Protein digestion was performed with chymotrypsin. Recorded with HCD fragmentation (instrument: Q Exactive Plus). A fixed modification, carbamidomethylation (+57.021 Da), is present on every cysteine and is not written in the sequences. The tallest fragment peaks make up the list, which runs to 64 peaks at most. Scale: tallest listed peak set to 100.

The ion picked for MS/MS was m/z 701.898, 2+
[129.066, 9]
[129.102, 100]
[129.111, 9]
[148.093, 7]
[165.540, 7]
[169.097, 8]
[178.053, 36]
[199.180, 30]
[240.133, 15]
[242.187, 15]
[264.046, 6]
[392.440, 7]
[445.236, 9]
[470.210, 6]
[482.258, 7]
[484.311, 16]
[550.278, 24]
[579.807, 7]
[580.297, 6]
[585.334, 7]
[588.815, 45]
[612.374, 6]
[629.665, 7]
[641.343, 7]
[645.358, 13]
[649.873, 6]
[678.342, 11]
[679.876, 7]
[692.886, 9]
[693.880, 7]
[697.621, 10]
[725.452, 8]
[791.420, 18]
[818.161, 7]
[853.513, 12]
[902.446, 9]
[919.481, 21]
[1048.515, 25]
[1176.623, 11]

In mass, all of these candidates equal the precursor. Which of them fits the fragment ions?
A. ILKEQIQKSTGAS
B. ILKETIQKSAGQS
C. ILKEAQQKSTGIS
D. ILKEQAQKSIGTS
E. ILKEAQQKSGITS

Pick A, ILKEQIQKSTGAS. Number of matched b and y ions: 12 for A, 6 for B, 6 for C, 8 for D and 6 for E.

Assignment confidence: confident, 99%
Peak identities:
* 550.278 = y6
* 678.342 = y7
* 791.420 = y8
* 919.481 = y9
* 1048.515 = y10
* 1176.623 = y11
* 588.815 = y11²⁺
* 645.358 = y12²⁺
* 484.311 = b4
* 612.374 = b5
* 725.452 = b6
* 853.513 = b7
* 902.446 = y9-NH3
* 579.807 = y11-H2O²⁺
* 580.297 = y11-NH3²⁺
* 199.180 = a2
* 692.886 = precursor-H2O²⁺
* 129.066 = int. GA
* 242.187 = int. LK